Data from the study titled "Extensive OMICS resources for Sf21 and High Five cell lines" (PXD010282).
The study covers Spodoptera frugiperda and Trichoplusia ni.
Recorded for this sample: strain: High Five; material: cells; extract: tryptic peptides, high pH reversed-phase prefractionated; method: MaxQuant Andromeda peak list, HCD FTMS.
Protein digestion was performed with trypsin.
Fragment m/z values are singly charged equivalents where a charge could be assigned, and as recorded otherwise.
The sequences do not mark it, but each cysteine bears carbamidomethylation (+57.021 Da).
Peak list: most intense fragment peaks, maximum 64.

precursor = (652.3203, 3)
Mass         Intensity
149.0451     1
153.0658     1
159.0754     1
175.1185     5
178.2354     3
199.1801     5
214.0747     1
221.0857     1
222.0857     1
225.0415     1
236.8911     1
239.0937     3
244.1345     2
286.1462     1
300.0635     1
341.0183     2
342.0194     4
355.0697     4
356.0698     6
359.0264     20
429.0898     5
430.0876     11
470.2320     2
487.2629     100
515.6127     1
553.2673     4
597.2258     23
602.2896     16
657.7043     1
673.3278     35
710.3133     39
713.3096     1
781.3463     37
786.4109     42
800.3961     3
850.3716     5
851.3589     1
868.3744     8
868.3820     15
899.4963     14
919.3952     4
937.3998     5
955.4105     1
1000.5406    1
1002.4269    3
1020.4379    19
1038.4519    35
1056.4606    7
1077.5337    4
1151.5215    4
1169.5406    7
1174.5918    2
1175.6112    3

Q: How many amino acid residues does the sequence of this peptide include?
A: 18 residues in total.

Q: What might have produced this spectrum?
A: HEDTNLASSTLIADPSQR (confidence 0.99)

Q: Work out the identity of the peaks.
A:
y4	487.2629
y7	786.4109
b6	710.3133
b7	781.3463
b10-H2O	1038.4519
y6	673.3278
b5	597.2258
y5	602.2896
b8	868.3820
y8	899.4963
b11	1169.5406
b10	1056.4606
b9-H2O	937.3998
b8-H2O	850.3716
y1	175.1185
b11-H2O	1151.5215
y4^2	244.1345
y4-NH3	470.2320
b9	955.4105
y9	1000.5406
int(AS)	159.0754
b8-NH3	851.3589

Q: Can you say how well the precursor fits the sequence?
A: Since the calculated m/z is 652.3203, the error works out to -0.1 ppm.